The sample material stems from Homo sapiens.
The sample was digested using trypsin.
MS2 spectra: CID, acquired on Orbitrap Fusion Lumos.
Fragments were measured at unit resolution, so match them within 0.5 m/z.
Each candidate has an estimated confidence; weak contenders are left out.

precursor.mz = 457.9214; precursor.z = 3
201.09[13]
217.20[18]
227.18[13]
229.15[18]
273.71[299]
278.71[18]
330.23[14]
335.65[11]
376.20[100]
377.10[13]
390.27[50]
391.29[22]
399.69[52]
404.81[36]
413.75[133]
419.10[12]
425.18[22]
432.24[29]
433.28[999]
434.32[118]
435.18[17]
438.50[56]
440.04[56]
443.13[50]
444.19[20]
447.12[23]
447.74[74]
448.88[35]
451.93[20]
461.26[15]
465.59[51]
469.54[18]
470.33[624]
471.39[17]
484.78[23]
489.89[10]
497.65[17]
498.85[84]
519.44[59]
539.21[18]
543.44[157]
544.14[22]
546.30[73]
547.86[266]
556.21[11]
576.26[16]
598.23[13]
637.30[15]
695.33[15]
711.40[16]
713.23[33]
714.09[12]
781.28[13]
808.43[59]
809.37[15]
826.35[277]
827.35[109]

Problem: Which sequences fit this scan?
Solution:
1) MSHLEDILGK[TMT6plex] - 0.99

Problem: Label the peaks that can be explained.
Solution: 433.28 = y2, 470.33 = b8²⁺, 273.71 = y3²⁺, 826.35 = b7, 413.75 = b7²⁺, 434.32 = y2 iso1, 827.35 = b7 iso1, 376.20 = y1, 498.85 = b9²⁺, 546.30 = y3, 404.81 = b7-H2O²⁺, 713.23 = b6, 377.10 = y1 iso1, 714.09 = b6 iso1

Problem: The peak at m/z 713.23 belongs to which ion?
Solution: The peak at m/z 713.23 comes from b6, that is, the first 6 residues (MSHLED), charge 1+.